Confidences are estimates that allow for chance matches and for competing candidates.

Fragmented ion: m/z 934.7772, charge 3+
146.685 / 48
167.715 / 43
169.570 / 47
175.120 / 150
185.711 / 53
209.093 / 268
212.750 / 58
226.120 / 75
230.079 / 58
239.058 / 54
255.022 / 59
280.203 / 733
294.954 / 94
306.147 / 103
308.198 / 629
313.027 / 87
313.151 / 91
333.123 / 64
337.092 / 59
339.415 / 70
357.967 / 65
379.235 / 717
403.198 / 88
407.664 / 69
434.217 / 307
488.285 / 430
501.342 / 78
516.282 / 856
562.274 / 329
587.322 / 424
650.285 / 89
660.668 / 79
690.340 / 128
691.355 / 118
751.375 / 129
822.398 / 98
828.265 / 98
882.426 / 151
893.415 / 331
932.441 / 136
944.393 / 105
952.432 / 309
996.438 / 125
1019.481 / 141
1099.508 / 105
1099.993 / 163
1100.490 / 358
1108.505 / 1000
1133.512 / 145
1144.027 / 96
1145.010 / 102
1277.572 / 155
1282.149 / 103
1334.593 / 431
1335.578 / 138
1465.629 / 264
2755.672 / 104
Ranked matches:
- (pyro)-QPPPLAPQSPQGGVMGGSNSNQQQQMR (prob. 0.99)
Modifications: cyclisation to pyroglutamate on the N-terminus | Elemental formula: C115H184N38O40S2 | Calculated mass: 2801.2973 Da | Error: +4.4 ppm | Source protein: Transcriptional coactivator YAP1 (YAP1, P46937) | Location: 281-307 | Species: Homo sapiens | Measured neutral mass: 2801.310 Da | Residues the ladder does not order: Q1-P2, P7-S9, P10-V14, G17-S18, N21-Q22, Q25-M26
Annotated peaks: 175.120 y1 | 434.217 y3 | 562.274 y4 | 690.340 y5 | 932.441 y7 | 1019.481 y8 | 1133.512 y9 | 1277.572 y11 | 1334.593 y12 | 1465.629 y13 | 952.432 y18^2 | 1108.505 y21^2 | 1144.027 y22^2 | 209.093 b2 | 306.147 b3 | 403.198 b4 | 516.282 b5 | 587.322 b6 | 1099.508 y21-H2O^2 | 1099.993 y21-NH3^2 | 488.285 a5 | 226.120 PQ internal | 308.198 PPL internal | 313.151 PQS internal | 333.123 MGGS internal | 379.235 PPLA internal | 1100.490 y21-NH3^2 isotope

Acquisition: Taxonomy: Homo sapiens. The sample was digested using trypsin. Precursors were fragmented using HCD.